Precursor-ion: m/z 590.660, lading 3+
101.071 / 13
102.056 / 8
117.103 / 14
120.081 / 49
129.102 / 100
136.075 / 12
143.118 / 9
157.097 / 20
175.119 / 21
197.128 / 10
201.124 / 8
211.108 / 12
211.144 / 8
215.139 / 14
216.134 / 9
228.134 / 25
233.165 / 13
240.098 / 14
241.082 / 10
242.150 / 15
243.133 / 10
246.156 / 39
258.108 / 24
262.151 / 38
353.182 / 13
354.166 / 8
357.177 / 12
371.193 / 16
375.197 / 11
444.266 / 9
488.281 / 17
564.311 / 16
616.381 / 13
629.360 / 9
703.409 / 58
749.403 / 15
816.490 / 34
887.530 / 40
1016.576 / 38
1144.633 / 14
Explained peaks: 101.071: immonium Q | 102.056: immonium E | 129.102: a2 | 157.097: b2 | 175.119: y1 | 201.124: IS internal | 215.139: EL-CO internal | 216.134: SK internal | 228.134: VQ internal | 240.098: QE-H2O internal | 242.150: LQ internal | 243.133: EL internal | 246.156: y2 | 258.108: QE internal | 353.182: QEL-H2O internal | 357.177: VQE internal | 371.193: QEL internal | 375.197: y3 | 444.266: y8²⁺ | 488.281: y4 | 564.311: y10-NH3²⁺ | 616.381: y5 | 629.360: y11²⁺ | 703.409: y6 | 749.403: y13-NH3²⁺ | 816.490: y7 | 887.530: y8 | 1016.576: y9 | 1144.633: y10
Match: GVVQELQQ[+0.9840]AISKLEAR (fairly high, 85%)
Monoisotopic mass: 1768.9683 Da | Taxon: Homo sapiens | Order taken from the database: G1-V2, V3-E5

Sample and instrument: The sample material stems from Homo sapiens. Sample details: material: primary fibroblasts; treatment: untreated control; extract: nuclear protein fraction; method: LC-MS/MS Q Exactive, data-dependent, label-free. The protease here was trypsin. Peptide fragmentation: HCD.